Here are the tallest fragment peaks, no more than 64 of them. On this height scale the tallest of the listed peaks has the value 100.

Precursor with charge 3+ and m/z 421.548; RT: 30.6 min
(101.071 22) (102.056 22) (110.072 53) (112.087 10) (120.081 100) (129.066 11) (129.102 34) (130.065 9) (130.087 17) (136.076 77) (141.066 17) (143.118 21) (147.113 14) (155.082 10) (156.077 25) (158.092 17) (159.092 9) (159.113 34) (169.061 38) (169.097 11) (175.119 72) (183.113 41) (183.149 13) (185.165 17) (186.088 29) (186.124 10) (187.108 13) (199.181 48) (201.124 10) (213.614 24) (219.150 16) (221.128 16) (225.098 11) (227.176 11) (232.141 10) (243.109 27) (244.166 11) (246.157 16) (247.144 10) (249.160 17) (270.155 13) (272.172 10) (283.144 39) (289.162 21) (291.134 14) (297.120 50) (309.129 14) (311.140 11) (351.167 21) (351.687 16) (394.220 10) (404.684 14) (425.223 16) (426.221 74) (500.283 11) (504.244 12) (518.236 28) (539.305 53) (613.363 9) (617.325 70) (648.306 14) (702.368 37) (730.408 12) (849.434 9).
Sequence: EGQVFYIHNR
Match probability: 99%
Alternative assignments: none in contention
PTMs: none
Molecular formula: C57H83N17O16
Monoisotopic mass: 1261.6204 Da
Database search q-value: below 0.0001
Protein: Transcription-repair-coupling factor (mfd, A0ABY6I6C4)
Measured neutral mass: 1261.622 Da
Fragment assignments: 120.081 -> F immonium; 136.076 -> Y immonium; 426.221 -> y3; 175.119 -> y1; 110.072 -> H immonium; 539.305 -> y4; 297.120 -> b3-H2O; 283.144 -> int(FY-CO); 169.061 -> b2-H2O; 702.368 -> y5; 186.088 -> int(GQ); 213.614 -> y3 2+; 102.056 -> a1; 101.071 -> Q immonium; 289.162 -> y2; 158.092 -> y1-NH3; 425.223 -> y6 2+; 351.687 -> y5 2+; 219.150 -> int(VF-CO); 270.155 -> y4 2+; 311.140 -> int(FY); 247.144 -> int(VF); 112.087 -> R-NH3 immonium; 849.434 -> y6

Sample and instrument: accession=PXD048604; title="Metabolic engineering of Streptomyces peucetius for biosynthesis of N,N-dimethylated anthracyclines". Species sampled: Streptomyces peucetius subsp. caesius. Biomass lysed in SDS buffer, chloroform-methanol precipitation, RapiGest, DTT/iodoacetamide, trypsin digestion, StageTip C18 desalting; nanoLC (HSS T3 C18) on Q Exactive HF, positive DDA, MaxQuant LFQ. Protein digestion was performed with trypsin. Data were collected with HCD fragmentation on Q Exactive HF.